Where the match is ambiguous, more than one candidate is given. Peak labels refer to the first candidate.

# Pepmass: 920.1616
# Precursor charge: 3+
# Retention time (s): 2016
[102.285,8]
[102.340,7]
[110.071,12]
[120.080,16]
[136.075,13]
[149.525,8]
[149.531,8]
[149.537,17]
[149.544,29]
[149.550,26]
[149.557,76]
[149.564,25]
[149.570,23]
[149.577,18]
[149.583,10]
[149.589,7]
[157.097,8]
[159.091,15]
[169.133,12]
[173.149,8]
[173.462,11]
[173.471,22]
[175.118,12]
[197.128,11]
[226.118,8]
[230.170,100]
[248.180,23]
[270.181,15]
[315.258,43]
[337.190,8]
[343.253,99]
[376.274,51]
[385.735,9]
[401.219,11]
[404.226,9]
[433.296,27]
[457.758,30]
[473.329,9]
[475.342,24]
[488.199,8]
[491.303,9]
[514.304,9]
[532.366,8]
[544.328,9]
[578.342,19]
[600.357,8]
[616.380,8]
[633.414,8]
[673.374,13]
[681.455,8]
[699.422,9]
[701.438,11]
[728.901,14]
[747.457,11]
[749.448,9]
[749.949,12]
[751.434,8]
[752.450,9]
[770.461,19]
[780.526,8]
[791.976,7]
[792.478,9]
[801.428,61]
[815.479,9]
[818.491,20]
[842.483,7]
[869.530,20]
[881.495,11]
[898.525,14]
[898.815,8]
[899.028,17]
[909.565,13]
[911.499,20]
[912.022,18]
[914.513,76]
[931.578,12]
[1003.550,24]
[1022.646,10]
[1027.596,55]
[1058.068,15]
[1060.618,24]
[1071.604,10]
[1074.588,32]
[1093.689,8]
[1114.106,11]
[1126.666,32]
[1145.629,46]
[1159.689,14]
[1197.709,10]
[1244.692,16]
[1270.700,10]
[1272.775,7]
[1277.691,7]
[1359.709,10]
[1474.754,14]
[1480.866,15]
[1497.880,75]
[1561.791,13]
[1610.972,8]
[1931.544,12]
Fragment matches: 230.17 whole tag; 914.51 b6; 801.43 b5; 1027.60 b7; 1145.63 y12; 1074.59 y11; 1126.67 b8; 1003.55 y10; 1244.69 y13; 1474.75 y15; 1561.79 y16; 673.37 b4; 175.12 y1; 1359.71 y14; 1197.71 b9; 544.33 b3; 404.23 y4; 815.48 y8; 616.38 y6
First choice: (+229.16)-NSLEQLIVASN(+0.98)DVAASTAQLVAASR
Confidence: almost certain
Modified residues: a TMT 6/10/11-plex tag on the N-terminus and deamidation on N11
Chemical formula: C114[13C]4H201N32[15N]O42
Calculated mass: 2757.4711 Da
Cleavages seen: 17 of 24
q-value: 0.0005
Protein match: Uncharacterized protein (CTHT_0011900, G0S106)
Location: 935-959
Taxon: Chaetomium thermophilum

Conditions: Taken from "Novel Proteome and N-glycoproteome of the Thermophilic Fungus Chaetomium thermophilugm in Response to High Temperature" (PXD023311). Species sampled: Thermochaetoides thermophila. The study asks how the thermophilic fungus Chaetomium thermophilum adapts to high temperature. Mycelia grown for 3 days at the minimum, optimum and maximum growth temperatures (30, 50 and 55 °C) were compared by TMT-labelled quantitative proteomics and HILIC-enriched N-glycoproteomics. The peptides come from proteins digested with trypsin. The measurements used Q Exactive Plus as the mass spectrometer and HCD for fragmentation.